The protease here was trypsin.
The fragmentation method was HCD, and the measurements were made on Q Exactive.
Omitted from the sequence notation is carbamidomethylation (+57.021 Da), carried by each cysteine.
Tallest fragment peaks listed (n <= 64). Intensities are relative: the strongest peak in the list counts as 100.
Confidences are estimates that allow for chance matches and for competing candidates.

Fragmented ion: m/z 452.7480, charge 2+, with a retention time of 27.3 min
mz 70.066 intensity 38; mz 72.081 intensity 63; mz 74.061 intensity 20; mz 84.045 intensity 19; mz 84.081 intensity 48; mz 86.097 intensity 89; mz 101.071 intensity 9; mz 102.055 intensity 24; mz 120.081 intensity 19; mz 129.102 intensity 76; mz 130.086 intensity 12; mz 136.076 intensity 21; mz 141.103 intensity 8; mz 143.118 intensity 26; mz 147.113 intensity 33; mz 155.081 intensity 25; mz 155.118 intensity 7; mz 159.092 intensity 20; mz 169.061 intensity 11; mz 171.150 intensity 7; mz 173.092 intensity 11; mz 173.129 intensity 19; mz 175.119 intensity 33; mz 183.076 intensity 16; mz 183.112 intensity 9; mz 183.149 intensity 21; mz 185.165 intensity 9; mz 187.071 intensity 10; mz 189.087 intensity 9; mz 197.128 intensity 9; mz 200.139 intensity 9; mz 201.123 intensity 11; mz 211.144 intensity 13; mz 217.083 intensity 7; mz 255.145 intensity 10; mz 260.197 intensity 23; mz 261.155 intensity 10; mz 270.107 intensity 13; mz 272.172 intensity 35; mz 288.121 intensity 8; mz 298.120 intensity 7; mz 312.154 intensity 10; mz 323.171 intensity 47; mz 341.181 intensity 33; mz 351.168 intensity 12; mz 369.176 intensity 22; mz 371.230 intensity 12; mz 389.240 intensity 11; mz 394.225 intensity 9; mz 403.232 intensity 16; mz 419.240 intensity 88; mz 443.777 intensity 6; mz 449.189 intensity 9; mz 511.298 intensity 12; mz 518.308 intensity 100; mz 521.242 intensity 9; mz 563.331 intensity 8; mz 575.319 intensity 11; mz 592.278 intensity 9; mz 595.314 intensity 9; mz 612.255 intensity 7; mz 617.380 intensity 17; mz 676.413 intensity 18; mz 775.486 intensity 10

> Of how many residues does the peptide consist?
Residues: 8.

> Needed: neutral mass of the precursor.
With 1.00728 as the proton mass, (m/z − 1.00728) × 2 = 903.481 Da.

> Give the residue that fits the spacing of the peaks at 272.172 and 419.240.
A residue mass of 147.068, that of phenylalanine (F), matches the observed gap of 147.068.

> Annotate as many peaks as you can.
70.066: immonium P | 72.081: immonium V | 74.061: immonium T | 84.045: immonium E-H2O | 102.055: a1+ | 120.081: immonium F | 169.061: b2-H2O+ | 175.119: y1+ | 187.071: b2+ | 255.145: y2-NH3+ | 270.107: b3-H2O+ | 272.172: y2+ | 288.121: b3+ | 369.176: b4-H2O+ | 419.240: y3+ | 518.308: y4+ | 617.380: y5+

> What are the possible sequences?
#1 EGTVVFPR - 99%

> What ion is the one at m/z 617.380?
The peak at m/z 617.380 is assigned to y5+, which represents the last 5 residues (VVFPR), charge 1+.